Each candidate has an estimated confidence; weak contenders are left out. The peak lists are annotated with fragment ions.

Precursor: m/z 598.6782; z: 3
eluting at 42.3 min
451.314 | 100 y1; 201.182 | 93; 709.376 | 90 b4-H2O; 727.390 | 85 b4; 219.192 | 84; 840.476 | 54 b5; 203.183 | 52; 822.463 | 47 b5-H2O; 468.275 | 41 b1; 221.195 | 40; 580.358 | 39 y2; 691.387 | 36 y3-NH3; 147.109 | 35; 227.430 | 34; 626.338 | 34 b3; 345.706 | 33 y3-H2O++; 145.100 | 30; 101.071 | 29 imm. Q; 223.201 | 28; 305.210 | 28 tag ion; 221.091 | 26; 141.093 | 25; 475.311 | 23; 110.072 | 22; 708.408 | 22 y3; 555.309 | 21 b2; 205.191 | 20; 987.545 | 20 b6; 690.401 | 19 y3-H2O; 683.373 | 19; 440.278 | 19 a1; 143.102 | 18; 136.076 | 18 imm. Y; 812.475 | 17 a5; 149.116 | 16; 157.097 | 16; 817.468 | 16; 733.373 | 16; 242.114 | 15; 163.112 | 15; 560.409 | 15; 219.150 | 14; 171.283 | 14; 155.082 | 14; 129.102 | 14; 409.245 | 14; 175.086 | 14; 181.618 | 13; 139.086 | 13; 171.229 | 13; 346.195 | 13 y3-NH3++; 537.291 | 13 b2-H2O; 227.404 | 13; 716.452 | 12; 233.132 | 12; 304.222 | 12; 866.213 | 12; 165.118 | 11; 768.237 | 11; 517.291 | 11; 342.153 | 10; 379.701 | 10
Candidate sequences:
  (itraq8)-YSATLFVQEK(itraq8), probability 99%
Elemental formula: C69[13C]14H132N18[15N]2O23
Share of listed intensity explained: 46%
Cleavages seen: 9 of 9
Protein: Rabenosyn, RAB effector (RBSN, A0A452F976)
Protein's organism: Capra hircus
Precursor neutral mass: 1793.013 Da

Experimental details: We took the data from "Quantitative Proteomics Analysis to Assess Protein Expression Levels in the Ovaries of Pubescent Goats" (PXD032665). organism=Capra hircus. Conditions of this sample: strain: Anhui white goat; material: ovary; itraq mix: prepubertal and pubertal ovaries. Digestion of the proteins employed trypsin. Tandem mass spectra were obtained on Q Exactive HF.